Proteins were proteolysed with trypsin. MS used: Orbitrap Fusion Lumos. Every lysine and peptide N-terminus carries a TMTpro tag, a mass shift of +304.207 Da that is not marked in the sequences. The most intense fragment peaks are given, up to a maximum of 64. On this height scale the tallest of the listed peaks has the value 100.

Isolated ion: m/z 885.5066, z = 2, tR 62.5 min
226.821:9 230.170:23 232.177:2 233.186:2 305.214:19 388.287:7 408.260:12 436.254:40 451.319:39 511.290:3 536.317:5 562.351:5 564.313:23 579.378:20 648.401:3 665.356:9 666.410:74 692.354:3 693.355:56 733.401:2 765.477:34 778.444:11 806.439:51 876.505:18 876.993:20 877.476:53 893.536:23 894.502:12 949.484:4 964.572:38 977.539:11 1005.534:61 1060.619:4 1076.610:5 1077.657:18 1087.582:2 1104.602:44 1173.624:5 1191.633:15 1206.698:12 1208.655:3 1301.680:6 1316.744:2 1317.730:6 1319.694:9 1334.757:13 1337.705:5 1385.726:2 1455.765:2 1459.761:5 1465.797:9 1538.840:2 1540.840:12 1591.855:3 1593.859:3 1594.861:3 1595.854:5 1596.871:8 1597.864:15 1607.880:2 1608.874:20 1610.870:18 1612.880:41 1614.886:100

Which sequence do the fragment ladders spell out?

The 2+ precursor ion, m/z 885.5066, has neutral mass 1768.999 Da.

y series, reading in from the C-terminus, initial value water plus a proton (19.018):
y1 451.319: +432.301 = K(+304.21)
y2 579.378: +128.059 = Q
y3 666.410: +87.032 = S
y4 765.477: +99.067 = V
y5 893.536: +128.059 = Q
y6 964.572: +71.036 = A
y7 1077.657: +113.085 = L/I
y8 1206.698: +129.041 = E
y9 1334.757: +128.059 = Q
Gap from the last y ion to MH+: 435.25 = M with the terminal +304.21

The b ions, taken from the N-terminus, build up from a proton (1.007):
b1 436.254: +435.247 = M with the terminal +304.21
b2 564.313: +128.059 = Q
b3 693.355: +129.042 = E
b4 806.439: +113.084 = L/I
b5 877.476: +71.037 = A
b6 1005.534: +128.058 = Q
b7 1104.602: +99.068 = V
b8 1191.633: +87.031 = S
b9 1319.694: +128.061 = Q
Step from the last b ion to MH+ less water: 432.30 = K(+304.21)

With a calculated mass of 1769.000 Da, MQELAQVSQK is the matched peptide. The mass differences alone cannot distinguish L from I.

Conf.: 99%
Interpreted peaks: 305.21 [intact tag], 408.26 [a1], 436.25 [b1], 451.32 [y1], 536.32 [a2], 562.35 [y2-17], 564.31 [b2], 579.38 [y2], 648.40 [y3-18], 665.36 [a3], 666.41 [y3], 693.36 [b3], 765.48 [y4], 778.44 [a4], 806.44 [b4], 876.51 [precursor-18^2], 876.99 [precursor-17^2], 877.48 [b5], 893.54 [y5], 964.57 [y6], 977.54 [a6], 1005.53 [b6], 1076.61 [a7], 1077.66 [y7], 1087.58 [b7-17], 1104.60 [b7], 1173.62 [b8-18], 1191.63 [b8], 1206.70 [y8], 1301.68 [b9-18], 1316.74 [y9-18], 1317.73 [y9-17], 1319.69 [b9], 1334.76 [y9]